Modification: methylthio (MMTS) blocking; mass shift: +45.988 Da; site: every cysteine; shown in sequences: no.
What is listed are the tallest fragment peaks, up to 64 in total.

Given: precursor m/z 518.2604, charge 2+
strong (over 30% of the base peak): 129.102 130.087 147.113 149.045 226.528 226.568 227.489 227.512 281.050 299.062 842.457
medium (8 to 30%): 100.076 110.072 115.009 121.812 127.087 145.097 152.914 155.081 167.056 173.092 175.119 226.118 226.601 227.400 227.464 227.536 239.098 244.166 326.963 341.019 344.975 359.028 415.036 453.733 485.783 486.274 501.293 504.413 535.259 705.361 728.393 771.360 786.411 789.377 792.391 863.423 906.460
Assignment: ATASGIM(+15.99)GSPK
How sure: firm
Close rivals: none found
Mods: oxidation on M7
Monoisotopic mass: 1034.5066 Da
Bonds covered: 6 of 10
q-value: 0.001
Taxon: Homo sapiens
Measured neutral mass: 1034.506 Da
What each peak is: 129.102 (y1-H2O), 130.087 (y1-NH3), 145.097 (a2), 147.113 (y1), 155.081 (b2-H2O), 173.092 (b2), 226.118 (b3-H2O), 244.166 (y2), 535.259 (y5), 705.361 (y7), 728.393 (y8-CH4SO), 792.391 (y8), 863.423 (y9)

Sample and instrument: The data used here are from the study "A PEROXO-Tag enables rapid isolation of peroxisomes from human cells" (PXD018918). Source species: Homo sapiens. Proteins were proteolysed with trypsin. Instrument of acquisition: Q Exactive HF-X.